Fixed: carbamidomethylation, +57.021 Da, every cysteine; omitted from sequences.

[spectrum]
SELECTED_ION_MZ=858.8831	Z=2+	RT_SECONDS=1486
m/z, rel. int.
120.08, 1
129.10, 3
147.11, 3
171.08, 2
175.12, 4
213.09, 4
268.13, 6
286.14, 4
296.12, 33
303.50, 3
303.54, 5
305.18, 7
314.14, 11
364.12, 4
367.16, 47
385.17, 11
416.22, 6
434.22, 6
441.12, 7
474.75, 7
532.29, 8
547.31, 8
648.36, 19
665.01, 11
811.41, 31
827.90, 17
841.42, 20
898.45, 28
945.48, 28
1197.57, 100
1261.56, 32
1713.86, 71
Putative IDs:
- [Formyl]-SPTAASM[Oxidation]ESYTLEGTK - very likely, 85%
- none of these - long shot, 15%
Calculated monoisotopic mass: 1715.7560 Da
Precursor mass error: -2.5 ppm
Intensity explained: 65%
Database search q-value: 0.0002
Neutral mass: 1715.752 Da
Fragment ions: 129.10 = y1-18 | 147.11 = y1 | 213.09 = b2 | 286.14 = a3 | 296.12 = b3-18 | 305.18 = y3 | 314.14 = b3 | 364.12 = int. SM[Oxidation]E | 367.16 = b4-18 | 385.17 = b4 | 416.22 = y4-18 | 434.22 = y4 | 547.31 = y5 | 648.36 = y6 | 811.41 = y7 | 898.45 = y8 | 1197.57 = y11-64 | 1261.56 = y11

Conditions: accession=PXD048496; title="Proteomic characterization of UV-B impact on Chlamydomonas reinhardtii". The sample was prepared from Chlamydomonas reinhardtii. Sample conditions: material: cells, membrane-enriched pellet; treatment: control (UV-B blocked); time: 16 h; medium: High Salt Medium. Enzyme: trypsin. Instrument = Q Exactive HF.